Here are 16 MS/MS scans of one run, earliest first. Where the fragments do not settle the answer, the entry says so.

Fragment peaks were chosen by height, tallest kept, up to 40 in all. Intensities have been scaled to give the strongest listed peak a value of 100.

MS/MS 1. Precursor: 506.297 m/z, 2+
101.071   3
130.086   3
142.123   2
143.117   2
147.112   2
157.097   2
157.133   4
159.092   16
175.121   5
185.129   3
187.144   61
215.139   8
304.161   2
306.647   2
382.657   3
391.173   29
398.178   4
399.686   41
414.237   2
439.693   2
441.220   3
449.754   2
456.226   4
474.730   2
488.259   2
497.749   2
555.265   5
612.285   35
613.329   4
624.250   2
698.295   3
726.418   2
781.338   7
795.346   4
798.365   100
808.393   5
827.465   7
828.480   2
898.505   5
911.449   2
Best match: IATIEHSLK
Probability: 90%
Mods: none
Source protein: 4-hydroxythreonine-4-phosphate dehydrogenase (Celly_1271, F0RGS0)
Position in protein: 187-195
Fragment matches: 130.09: y1-NH3; 147.11: y1; 157.13: a2; 185.13: b2; 414.24: y7++; 449.75: y8++; 613.33: y5; 726.42: y6; 827.47: y7; 898.51: y8
Further peaks fit a co-eluting peptide: TIWGNHER, charge 2, m/z 506.75; its peaks: 175.12: y1; 215.14: b2; 304.16: y2; 441.22: y3; 555.27: y4; 612.29: y5; 798.37: y6; 911.45: y7

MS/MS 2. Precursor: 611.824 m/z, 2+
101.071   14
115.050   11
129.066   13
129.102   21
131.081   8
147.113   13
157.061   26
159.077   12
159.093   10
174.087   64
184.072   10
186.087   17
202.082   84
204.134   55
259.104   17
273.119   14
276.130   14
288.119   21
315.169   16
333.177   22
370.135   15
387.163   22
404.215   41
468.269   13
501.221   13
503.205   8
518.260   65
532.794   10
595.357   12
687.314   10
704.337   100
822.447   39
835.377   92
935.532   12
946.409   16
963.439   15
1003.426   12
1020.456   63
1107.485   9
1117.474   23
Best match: SAEIGEKLGYR
Probability: 90%
Mods: none
Source protein: S1/P1 nuclease (Celly_0503, F0RA09)
Position in protein: 218-228
Fragment matches: 131.08: a2; 159.08: b2; 288.12: b3; 468.27: y8++; 532.79: y9++; 822.45: y7; 935.53: y8
Further peaks fit a co-eluting peptide: NSGQMWNAEGK, charge 2, m/z 611.27; its peaks: 147.11: y1; 202.08: b2; 204.13: y2; 259.10: b3; 333.18: y3; 387.16: b4; 404.22: y4; 518.26: y5; 704.34: y6; 835.38: y7; 963.44: y8; 1020.46: y9; 1107.49: y10

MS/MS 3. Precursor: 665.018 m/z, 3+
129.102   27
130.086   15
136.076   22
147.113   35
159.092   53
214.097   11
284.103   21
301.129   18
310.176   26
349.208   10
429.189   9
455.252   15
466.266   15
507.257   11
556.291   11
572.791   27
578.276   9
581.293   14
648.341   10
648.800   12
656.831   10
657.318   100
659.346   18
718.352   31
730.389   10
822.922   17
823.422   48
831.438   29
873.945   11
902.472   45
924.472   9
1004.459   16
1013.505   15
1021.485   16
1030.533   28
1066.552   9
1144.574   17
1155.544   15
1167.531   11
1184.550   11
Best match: IVDRRPGDITTAYADTTK
Probability: 60%
Lower-ranked matches: something unlisted, 40%
Fragment matches: 129.10: y1-H2O; 130.09: y1-NH3; 136.08: imm(Y); 147.11: y1; 310.18: b3-H2O; 349.21: y3; 455.25: b8++; 659.35: p-NH3+++; 822.92: b15++; 1066.55: y10-H2O
Further peaks fit a co-eluting peptide: WNQALHDGVYK, charge 2, m/z 665.83; its peaks: 301.13: b2; 429.19: b3; 466.27: y4; 581.29: y5; 718.35: y6; 831.44: y7; 902.47: y8; 1021.49: b9; 1030.53: y9; 1144.57: y10; 1184.55: b10

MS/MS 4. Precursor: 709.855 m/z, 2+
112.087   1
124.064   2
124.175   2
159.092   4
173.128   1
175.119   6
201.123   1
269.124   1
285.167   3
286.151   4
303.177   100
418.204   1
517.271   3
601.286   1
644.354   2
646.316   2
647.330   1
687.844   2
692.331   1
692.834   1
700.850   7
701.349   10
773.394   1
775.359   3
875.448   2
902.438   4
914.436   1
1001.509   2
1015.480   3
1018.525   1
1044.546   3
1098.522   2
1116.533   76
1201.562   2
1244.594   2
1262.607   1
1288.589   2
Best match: ISWTREEVDQR
Probability: 99%
Mods: none
Source protein: Glutamate dehydrogenase (Celly_1066, F0REU0)
Position in protein: 390-400
Fragment matches: 112.09: imm(R-NH3); 159.09: imm(W); 173.13: a2; 175.12: y1; 201.12: b2; 285.17: y2-H2O; 286.15: y2-NH3; 303.18: y2; 418.20: y3; 517.27: y4; 601.29: y9-NH3++; 644.35: b5; 646.32: y5; 700.85: p-H2O++; 701.35: p-NH3++; 773.39: b6; 775.36: y6; 902.44: b7; 914.44: y7-NH3; 1001.51: b8; 1015.48: y8-NH3; 1098.52: b9-H2O; 1116.53: b9; 1201.56: y9-NH3; 1244.59: b10; 1288.59: y10-NH3

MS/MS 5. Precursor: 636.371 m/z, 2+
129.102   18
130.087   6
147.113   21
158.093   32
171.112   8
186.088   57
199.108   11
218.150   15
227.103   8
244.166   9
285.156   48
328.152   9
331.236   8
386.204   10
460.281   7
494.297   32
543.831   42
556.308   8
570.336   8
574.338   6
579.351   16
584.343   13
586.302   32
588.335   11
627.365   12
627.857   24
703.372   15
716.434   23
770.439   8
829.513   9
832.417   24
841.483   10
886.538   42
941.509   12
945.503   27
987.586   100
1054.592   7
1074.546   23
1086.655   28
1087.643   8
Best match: NAVTGIKQELAK
Probability: 99%
Mods: none
Source protein: ATPase associated with various cellular activities AAA_3 (Celly_0211, F0RGM1)
Position in protein: 20-31
Fragment matches: 129.10: y1-H2O; 130.09: y1-NH3; 147.11: y1; 158.09: a2; 171.11: AV internal; 186.09: b2; 218.15: y2; 285.16: b3; 331.24: y3; 386.20: b4; 460.28: y4; 494.30: y9++; 543.83: y10++; 556.31: b6; 579.35: y11++; 588.34: y5; 627.37: p-H2O++; 627.86: p-NH3++; 716.43: y6; 829.51: y7; 886.54: y8; 941.51: b9; 987.59: y9; 1054.59: b10; 1086.66: y10
Further peaks fit a co-eluting peptide: TPELEENTAIR, charge 2, m/z 636.83; its peaks: 199.11: b2; 328.15: b3; 703.37: y6; 832.42: y7; 945.50: y8; 1074.55: y9

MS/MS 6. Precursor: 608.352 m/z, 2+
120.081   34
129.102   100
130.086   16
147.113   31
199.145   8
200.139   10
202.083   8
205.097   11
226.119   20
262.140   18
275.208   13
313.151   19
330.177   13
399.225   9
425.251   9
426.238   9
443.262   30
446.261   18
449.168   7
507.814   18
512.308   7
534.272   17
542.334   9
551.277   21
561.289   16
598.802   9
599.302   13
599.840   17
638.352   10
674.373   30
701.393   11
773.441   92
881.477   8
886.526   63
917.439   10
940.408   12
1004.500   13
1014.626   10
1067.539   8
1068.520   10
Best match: SNKIVIDALDK
Probability: 99%
Mods: none
Source protein: Citrate synthase (Celly_2176, F0RF22)
Position in protein: 211-221
Fragment matches: 129.10: y1-H2O; 130.09: y1-NH3; 147.11: y1; 202.08: b2; 262.14: y2; 313.15: b3-NH3; 330.18: b3; 399.23: VIDA internal; 425.25: b4-H2O; 426.24: b4-NH3; 443.26: b4; 446.26: y4; 507.81: y9++; 542.33: b5; 561.29: y5; 599.84: p-NH3++; 674.37: y6; 773.44: y7; 886.53: y8; 1014.63: y9

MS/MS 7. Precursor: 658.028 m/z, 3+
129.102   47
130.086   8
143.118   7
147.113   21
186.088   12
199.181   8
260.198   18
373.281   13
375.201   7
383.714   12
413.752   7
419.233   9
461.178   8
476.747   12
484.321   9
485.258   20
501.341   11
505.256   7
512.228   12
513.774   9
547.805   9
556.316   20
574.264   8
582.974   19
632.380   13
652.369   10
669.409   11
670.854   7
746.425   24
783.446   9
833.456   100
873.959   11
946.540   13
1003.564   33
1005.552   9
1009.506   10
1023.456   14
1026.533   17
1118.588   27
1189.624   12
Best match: KNKLNANADGLSNMQILK
Probability: 99%
Mods: none
Source protein: OmpA/MotB domain protein (Celly_3258, F0RF59)
Position in protein: 236-253
Fragment matches: 129.10: y1-H2O; 130.09: y1-NH3; 147.11: y1; 186.09: NA internal; 260.20: y2; 373.28: y3; 383.71: b7-NH3++; 419.23: b8-NH3++; 476.75: b9-NH3++; 484.32: b4; 485.26: b9++; 501.34: y4; 505.26: b10-NH3++; 513.77: b10++; 632.38: y5; 669.41: b6; 670.85: b13++; 746.43: y6; 783.45: b7; 833.46: y7; 946.54: y8; 1003.56: y9; 1009.51: b10-NH3; 1026.53: b10; 1118.59: y10; 1189.62: y11

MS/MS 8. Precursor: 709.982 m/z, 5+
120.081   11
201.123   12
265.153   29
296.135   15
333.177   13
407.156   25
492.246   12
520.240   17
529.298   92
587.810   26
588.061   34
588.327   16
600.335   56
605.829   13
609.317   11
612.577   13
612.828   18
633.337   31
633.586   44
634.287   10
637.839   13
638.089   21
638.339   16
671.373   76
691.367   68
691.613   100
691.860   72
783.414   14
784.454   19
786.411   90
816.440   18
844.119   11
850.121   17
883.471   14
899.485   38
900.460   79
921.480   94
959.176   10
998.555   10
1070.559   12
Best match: ASHYEAPIRKPLVIGDKGYHDVTVDIAAPVEGK
Probability: 90%
Mods: none
Source protein: Polysulphide reductase NrfD (Celly_1858, F0RCI4)
Position in protein: 2-34
Fragment matches: 265.15: y5++; 296.14: b3; 333.18: y3; 529.30: y5; 600.34: y6; 671.37: y7; 783.41: b21+++; 784.45: y8; 816.44: b22+++; 850.12: b23+++; 899.49: y9; 921.48: b25+++; 959.18: b26+++; 998.56: y10
Further peaks fit a co-eluting peptide: SDFGINPGSEQIR, charge 2, m/z 710.35; its peaks: 407.16: b4; 520.24: b5; 634.29: b6; 786.41: y7; 900.46: y8; 1070.56: y10

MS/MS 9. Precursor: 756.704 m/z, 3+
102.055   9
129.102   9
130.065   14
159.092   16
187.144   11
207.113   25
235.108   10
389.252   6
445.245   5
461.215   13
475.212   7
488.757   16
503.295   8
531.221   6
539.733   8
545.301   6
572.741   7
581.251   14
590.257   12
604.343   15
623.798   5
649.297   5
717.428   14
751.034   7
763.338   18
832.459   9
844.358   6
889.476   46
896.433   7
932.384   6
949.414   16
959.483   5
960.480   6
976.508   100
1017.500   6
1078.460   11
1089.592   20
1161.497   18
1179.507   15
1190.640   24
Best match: SFNKGDNWETISGDLTNGGKK
Probability: 99%
Mods: none
Source protein: Glycosyl hydrolase BNR repeat-containing protein (Celly_1400, F0RHW3)
Position in protein: 613-633
Fragment matches: 102.06: imm(E); 129.10: y1-H2O; 159.09: imm(W); 207.11: a2; 235.11: b2; 389.25: y4; 445.25: y9++; 475.21: b8++; 488.76: y10++; 503.30: y5; 531.22: b9-NH3++; 539.73: b9++; 545.30: y11++; 581.25: b10-H2O++; 590.26: b10++; 604.34: y6; 649.30: b6; 717.43: y7; 751.03: p-NH3+++; 763.34: b7; 832.46: y8; 889.48: y9; 896.43: y17++; 932.38: b8-NH3; 949.41: b8; 959.48: y10-NH3; 960.48: y18++; 976.51: y10; 1017.50: y19++; 1078.46: b9; 1089.59: y11; 1161.50: b10-H2O; 1179.51: b10; 1190.64: y12

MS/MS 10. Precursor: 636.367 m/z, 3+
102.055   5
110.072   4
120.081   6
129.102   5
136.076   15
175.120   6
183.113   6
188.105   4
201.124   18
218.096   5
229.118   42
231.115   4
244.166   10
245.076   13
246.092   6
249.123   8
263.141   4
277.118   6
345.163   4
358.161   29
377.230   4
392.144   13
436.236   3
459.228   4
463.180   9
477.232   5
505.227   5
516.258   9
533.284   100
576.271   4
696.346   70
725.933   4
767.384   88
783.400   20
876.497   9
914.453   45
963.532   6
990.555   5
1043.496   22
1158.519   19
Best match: NTQLPLHIVNTGYVLPK
Probability: 60%
Lower-ranked matches: something unlisted, 40%
Fragment matches: 110.07: imm(H); 129.10: y1-H2O; 136.08: imm(Y); 188.11: a2; 244.17: y2; 725.93: y13++; 990.56: y9
Further peaks fit a co-eluting peptide: LDEFAYPNFR, charge 2, m/z 636.31; its peaks: 175.12: y1; 229.12: b2; 358.16: b3; 505.23: b4; 533.28: y4; 696.35: y5; 767.38: y6; 914.45: y7; 1043.50: y8; 1158.52: y9

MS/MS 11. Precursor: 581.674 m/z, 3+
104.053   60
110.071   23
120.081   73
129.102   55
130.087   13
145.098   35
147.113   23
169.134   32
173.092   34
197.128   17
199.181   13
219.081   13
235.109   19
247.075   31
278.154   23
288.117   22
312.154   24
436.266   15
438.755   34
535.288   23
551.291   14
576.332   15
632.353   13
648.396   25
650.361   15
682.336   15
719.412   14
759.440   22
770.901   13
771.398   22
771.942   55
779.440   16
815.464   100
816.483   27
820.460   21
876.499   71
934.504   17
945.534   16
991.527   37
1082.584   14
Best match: ISGGLLEKEASELLKR
Probability: 90%
Mods: none
Source protein: tRNA-specific adenosine deaminase (tadA, F0RAR6)
Position in protein: 125-140
Fragment matches: 771.94: y14++; 815.46: y15++; 816.48: y7; 945.53: y8
Further peaks fit a co-eluting peptide: MDVAHKVPVDFFNTAIKEMK, charge 4, m/z 580.80; its peaks: 147.11: y1; 247.08: b2; 278.15: y2; 535.29: y4; 682.34: b6; 719.41: y6; 820.46: y7; 934.50: y8

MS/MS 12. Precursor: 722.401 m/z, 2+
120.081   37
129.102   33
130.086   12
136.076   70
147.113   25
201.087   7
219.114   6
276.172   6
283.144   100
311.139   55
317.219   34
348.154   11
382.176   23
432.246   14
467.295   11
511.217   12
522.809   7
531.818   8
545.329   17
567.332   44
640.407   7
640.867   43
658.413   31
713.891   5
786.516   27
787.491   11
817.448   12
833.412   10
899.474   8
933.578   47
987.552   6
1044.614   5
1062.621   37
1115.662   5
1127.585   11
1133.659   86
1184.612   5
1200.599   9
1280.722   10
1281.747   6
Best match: YFAEFKLLDGLK
Probability: 99%
Mods: none
Source protein: TonB-dependent receptor plug (Celly_0671, F0RBA3)
Position in protein: 487-498
Fragment matches: 120.08: imm(F); 129.10: y1-H2O; 130.09: y1-NH3; 136.08: imm(Y); 147.11: y1; 201.09: AE internal; 219.11: FA internal; 276.17: FK internal; 283.14: a2; 311.14: b2; 317.22: y3; 348.15: FAE internal; 382.18: b3; 432.25: y4; 467.30: y8++; 511.22: b4; 522.81: y9-H2O++; 531.82: y9++; 545.33: y5; 567.33: y10++; 640.41: y6-H2O; 640.87: y11++; 658.41: y6; 713.89: p-NH3++; 786.52: y7; 899.47: b7; 933.58: y8; 1044.61: y9-H2O; 1062.62: y9; 1127.59: b9; 1133.66: y10; 1184.61: b10; 1280.72: y11

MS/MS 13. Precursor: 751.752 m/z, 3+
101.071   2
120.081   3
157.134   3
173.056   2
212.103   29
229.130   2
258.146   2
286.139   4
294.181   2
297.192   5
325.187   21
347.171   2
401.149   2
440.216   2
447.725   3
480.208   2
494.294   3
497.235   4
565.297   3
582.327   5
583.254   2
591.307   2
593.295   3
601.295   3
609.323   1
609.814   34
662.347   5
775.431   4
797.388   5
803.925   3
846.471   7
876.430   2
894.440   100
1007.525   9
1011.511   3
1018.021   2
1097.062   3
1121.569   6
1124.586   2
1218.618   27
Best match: AIPILLNEDTDLVALAQTGTGK
Probability: 60%
Lower-ranked matches: something unlisted, 40%
Fragment matches: 101.07: imm(Q); 157.13: a2; 591.31: y6; 662.35: y7; 775.43: y8; 846.47: y9
Further peaks fit a co-eluting peptide: DGLPNIPGMDSLFK, charge 2, m/z 752.38; its peaks: 173.06: b2; 286.14: b3; 294.18: y2; 494.29: y4; 497.24: b5; 609.32: y5; 797.39: y7; 894.44: y8; 1007.53: y9; 1121.57: y10; 1218.62: y11

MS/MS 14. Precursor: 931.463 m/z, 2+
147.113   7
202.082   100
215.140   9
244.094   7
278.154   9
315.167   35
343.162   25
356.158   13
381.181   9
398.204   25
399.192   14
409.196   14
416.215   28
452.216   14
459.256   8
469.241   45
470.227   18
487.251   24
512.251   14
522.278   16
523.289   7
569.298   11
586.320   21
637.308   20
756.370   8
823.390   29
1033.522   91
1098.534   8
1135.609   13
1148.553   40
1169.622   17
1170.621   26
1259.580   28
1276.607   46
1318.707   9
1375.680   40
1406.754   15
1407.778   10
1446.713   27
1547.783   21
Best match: SNITAVQDPIWDLMMK
Probability: 99%
Mods: none
Source protein: Gliding motility protein SprA N-terminal domain-containing protein (Celly_1877, F0RCK3)
Position in protein: 517-532
Fragment matches: 147.11: y1; 202.08: b2; 215.14: IT internal; 244.09: QD internal; 278.15: y2; 315.17: b3; 343.16: VQD internal; 398.20: b4-H2O; 399.19: b4-NH3; 409.20: y3; 416.22: b4; 459.26: a5; 469.24: b5-H2O; 470.23: b5-NH3; 487.25: b5; 512.25: DPIW internal; 522.28: y4; 569.30: b6-NH3; 586.32: b6; 637.31: y5; 823.39: y6; 1033.52: y8; 1148.55: y9; 1259.58: y10-NH3; 1276.61: y10; 1375.68: y11; 1446.71: y12; 1547.78: y13

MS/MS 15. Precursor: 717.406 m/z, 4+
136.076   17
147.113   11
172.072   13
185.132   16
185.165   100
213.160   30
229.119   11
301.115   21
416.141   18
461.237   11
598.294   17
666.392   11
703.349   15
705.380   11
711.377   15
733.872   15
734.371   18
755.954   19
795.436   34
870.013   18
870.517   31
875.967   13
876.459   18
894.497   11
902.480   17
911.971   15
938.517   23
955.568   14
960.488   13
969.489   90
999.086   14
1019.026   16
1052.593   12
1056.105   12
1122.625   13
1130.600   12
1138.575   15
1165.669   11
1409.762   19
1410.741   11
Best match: LAILDETDSGLDIDALRIVANGVNKLK
Probability: 60%
Lower-ranked matches: something unlisted, 40%
Fragment matches: 147.11: y1; 755.95: y14++; 870.01: y16++; 870.52: y16++ 13C; 1056.11: y20++

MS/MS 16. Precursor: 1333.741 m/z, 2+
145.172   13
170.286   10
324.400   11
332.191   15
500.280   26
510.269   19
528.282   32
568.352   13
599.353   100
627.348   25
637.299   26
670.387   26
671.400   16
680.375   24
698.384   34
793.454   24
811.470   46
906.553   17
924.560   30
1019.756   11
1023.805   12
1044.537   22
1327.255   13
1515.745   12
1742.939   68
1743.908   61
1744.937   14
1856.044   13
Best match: SGVGGGIVALLPNNFIISTWAPGLNAK
Probability: 90%
Mods: none
Source protein: Glutaminase (glsA, F0RHL5)
Position in protein: 256-282
Fragment matches: 332.19: y3; 510.27: b7-H2O; 528.28: b7; 599.35: y6; 627.35: b8; 670.39: y7; 680.38: b9-H2O; 698.38: b9; 793.45: b10-H2O; 811.47: b10; 906.55: b11-H2O; 924.56: b11; 1044.54: y10; 1742.94: y16

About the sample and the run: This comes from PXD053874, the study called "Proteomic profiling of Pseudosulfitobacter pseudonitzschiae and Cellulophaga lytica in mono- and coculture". The study's record names Cellulophaga lytica and Pseudosulfitobacter pseudonitzschiae. Experimental condition: material: cells from agar colonies; medium: RMAR agar (1.2% agar). The enzyme used for digestion was trypsin. Fragmentation was carried out by HCD, with Orbitrap Exploris 480 as the instrument.